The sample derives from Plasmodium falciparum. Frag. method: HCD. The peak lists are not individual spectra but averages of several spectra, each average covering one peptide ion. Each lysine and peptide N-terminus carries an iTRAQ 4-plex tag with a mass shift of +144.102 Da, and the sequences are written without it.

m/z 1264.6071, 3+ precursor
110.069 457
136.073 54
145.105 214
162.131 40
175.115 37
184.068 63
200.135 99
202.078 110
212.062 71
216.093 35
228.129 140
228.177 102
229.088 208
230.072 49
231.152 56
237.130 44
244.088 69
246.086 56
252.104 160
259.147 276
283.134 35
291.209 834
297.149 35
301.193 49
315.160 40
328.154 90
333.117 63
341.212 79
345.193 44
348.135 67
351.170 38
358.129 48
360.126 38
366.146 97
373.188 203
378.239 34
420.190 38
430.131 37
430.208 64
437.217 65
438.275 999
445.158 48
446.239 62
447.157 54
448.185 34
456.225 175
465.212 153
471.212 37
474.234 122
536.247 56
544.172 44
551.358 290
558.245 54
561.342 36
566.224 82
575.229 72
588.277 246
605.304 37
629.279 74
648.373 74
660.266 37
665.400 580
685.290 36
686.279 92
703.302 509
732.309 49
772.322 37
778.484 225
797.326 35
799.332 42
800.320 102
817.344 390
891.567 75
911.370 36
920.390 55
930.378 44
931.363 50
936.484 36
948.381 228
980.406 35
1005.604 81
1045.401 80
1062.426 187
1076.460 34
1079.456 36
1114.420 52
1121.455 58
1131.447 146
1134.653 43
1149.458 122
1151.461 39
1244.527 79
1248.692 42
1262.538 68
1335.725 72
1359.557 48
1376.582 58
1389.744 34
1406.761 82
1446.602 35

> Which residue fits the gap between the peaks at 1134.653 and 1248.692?
Peak-to-peak difference 114.039; matches asparagine (N), residue mass 114.043.

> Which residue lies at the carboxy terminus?
K, that is, lysine.

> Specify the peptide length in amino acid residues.
The peptide is 31 residues long.

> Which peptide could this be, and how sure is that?
NNTNDNMNSINSMNNVHNNVASNENLINIFK [99%]

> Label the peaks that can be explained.
110.07: imm H | 145.11: intact tag | 184.07: int. NS-H2O | 200.14: int. IN-CO | 202.08: int. NS | 216.09: int. NT | 228.13: int. IN | 229.09: int. NN | 230.07: int. ND | 231.15: a1 | 237.13: int. VH | 244.09: int. NE | 246.09: int. NM | 252.10: int. HN | 259.15: b1 | 291.21: y1 | 297.15: int. NSI-H2O | 315.16: int. NSI | 328.15: int. NNV | 333.12: int. MNS | 341.21: int. NLI | 345.19: a2 | 351.17: int. NVH | 358.13: int. NEN | 360.13: int. NMN | 366.15: int. HNN | 373.19: b2 | 438.28: y2 | 445.16: int. NTND | 446.24: a3 | 447.16: int. NMNS | 456.23: b3-H2O | 465.21: int. NNVH | 471.21: int. NENL | 474.23: b3 | 551.36: y3 | 588.28: b4 | 648.37: y4-NH3 | 665.40: y4 | 685.29: b5-H2O | 686.28: b5-NH3 | 703.30: b5 | 778.48: y5 | 799.33: b6-H2O | 800.32: b6-NH3 | 817.34: b6 | 891.57: y6 | 920.39: a7 | 930.38: b7-H2O | 931.36: b7-NH3 | 948.38: b7 | 1005.60: y7 | 1045.40: b8-NH3 | 1062.43: b8 | 1121.46: a9 | 1131.45: b9-H2O | 1134.65: y8 | 1149.46: b9 | 1244.53: b10-H2O | 1248.69: y9 | 1262.54: b10 | 1335.73: y10 | 1359.56: b11-NH3 | 1376.58: b11 | 1389.74: y11-NH3 | 1406.76: y11 | 1446.60: b12-NH3

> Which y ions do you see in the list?
y1, y2, y3, y4, y5, y6, y7, y8, y9, y10 and y11.

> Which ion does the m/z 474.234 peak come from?
m/z 474.234, ion b3, the first 3 residues (NNT), charge 1+.

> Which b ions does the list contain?
b1, b2, b3, b4, b5, b6, b7, b8, b9, b10 and b11.